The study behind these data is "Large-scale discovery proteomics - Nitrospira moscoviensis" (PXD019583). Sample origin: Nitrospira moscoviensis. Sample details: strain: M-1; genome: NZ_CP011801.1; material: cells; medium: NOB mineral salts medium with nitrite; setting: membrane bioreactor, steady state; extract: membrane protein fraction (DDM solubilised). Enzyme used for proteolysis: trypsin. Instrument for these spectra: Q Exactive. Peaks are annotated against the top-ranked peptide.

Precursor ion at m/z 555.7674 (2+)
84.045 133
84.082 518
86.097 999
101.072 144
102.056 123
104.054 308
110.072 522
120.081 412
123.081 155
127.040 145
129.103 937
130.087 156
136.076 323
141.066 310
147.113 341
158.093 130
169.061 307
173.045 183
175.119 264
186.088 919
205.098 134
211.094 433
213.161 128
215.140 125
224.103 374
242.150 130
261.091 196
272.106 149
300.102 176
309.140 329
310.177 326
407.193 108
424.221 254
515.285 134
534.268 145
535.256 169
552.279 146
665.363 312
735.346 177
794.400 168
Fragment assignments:
  147.113 y1
  310.177 y2
  424.221 y3
  552.279 y4
  665.363 y5
  794.400 y6
  186.088 b2
  129.103 y1-H2O
  130.087 y1-NH3
  407.193 y3-NH3
  534.268 y4-H2O
  535.256 y4-NH3
  169.061 b2-NH3
  300.102 b3-NH3
  158.093 a2
  242.150 internal IQ
  261.091 internal ME
  84.045 Imm-E-H2O
  84.082 Imm-K-NH3
  86.097 Imm-L/I
  101.072 Imm-Q
  102.056 Imm-E
  104.054 Imm-M
  136.076 Imm-Y
Possible peptides:
1. ANMEIQNYK	secure
Mods: none | Molecular formula: C47H75N13O16S | Calculated mass: 1109.5175 Da | Explained intensity: 65% | Cleavages seen: 7 of 8 | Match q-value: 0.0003 | Protein's organism: Nitrospira moscoviensis | Order not shown by the fragments: A1-N2